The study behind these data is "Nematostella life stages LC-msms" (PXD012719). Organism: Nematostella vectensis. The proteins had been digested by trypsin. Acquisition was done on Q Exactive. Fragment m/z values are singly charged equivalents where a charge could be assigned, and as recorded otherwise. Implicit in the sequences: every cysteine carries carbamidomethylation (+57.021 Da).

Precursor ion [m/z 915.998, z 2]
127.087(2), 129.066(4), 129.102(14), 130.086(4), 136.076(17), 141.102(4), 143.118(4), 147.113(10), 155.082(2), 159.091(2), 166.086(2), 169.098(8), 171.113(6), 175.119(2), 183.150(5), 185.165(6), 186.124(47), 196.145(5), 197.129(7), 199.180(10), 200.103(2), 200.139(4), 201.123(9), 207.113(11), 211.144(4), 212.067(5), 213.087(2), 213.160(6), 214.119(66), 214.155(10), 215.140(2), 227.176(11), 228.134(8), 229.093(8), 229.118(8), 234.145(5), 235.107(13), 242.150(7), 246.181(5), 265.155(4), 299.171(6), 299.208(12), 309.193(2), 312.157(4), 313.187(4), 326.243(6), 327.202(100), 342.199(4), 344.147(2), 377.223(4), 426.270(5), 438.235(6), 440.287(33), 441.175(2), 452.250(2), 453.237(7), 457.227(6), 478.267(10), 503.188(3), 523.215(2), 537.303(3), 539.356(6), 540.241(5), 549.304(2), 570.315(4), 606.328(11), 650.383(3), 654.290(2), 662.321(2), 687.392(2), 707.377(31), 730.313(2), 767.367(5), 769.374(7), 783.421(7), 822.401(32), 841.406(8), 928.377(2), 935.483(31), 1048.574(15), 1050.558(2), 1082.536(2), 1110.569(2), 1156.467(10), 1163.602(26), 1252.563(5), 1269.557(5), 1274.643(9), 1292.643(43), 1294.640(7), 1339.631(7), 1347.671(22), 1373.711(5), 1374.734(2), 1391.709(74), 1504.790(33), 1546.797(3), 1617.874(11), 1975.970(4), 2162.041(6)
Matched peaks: 147.113 y1 | 246.181 y2 | 377.223 y3 | 478.267 y4 | 549.304 y5 | 606.328 y6 | 707.377 y7 | 822.401 y8 | 935.483 y9 | 1048.574 y10 | 1163.602 y11 | 1292.643 y12 | 1391.709 y13 | 1504.790 y14 | 1617.874 y15 | 214.119 b2 | 327.202 b3 | 440.287 b4 | 539.356 b5 | 783.421 b7 | 129.102 y1-H2O | 130.086 y1-NH3 | 1274.643 y12-H2O | 1373.711 y13-H2O | 309.193 b3-H2O | 650.383 b6-H2O | 186.124 a2 | 299.208 a3 | 129.066 int GA | 185.165 int VL-CO | 199.180 int LI-CO | 201.123 int VE-CO | 213.160 int VL | 227.176 int LI | 229.118 int VE | 326.243 int VLI | 342.199 int IVE | 344.147 int VED | 457.227 int IVED
Proposed sequence: NVLIVEDIIDTGATMVK
Match probability: 99%
Next best: none in contention
Theoretical neutral mass: 1829.9809 Da; Share of listed intensity explained: 70%; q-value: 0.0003; Species: Nematostella vectensis; Measured neutral mass: 1829.981 Da; Residues whose order the peaks leave open: N1-V2